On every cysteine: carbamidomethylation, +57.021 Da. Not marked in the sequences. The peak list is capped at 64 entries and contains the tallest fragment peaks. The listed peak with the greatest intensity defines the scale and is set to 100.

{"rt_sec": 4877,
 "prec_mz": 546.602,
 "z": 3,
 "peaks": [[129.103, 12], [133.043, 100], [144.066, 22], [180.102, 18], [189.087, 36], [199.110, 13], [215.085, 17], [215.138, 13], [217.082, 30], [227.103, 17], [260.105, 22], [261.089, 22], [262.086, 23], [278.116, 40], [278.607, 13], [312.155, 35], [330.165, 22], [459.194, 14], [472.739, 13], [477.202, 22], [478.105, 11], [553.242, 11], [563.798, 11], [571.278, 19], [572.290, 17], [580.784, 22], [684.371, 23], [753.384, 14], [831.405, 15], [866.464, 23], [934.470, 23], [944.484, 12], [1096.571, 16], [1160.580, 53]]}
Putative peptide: DTLM[+15.9949]ISRTPEVTCV
Confidence: 90%
Modifications: oxidation on M4
Chemical formula: C67H116N18O25S2
Share of listed intensity explained: 65%
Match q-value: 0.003
Order not fixed by the main ion series: D1-T2, I5-T8, P9-E10, V11-T12, C13-V14
Peak identities:
133.043  Imm-C(cam)
189.087  a2
199.110  internal TP
215.138  internal TL
217.082  b2
227.103  internal PE
260.105  y2-H2O
262.086  internal TC
278.116  y2
312.155  b3-H2O
330.165  b3
459.194  b4-H2O
477.202  b4
572.290  y10-H2O++
580.784  b10++
934.470  b8
1160.580  b10

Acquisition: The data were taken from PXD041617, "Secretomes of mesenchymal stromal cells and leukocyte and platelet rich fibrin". Sample source (organism): Homo sapiens. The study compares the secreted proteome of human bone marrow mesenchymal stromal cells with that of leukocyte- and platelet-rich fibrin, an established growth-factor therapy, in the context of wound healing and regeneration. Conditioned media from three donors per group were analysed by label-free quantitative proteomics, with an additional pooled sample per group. Digestion enzyme: trypsin. The fragmentation method was HCD, and the measurements were made on LTQ Orbitrap Elite.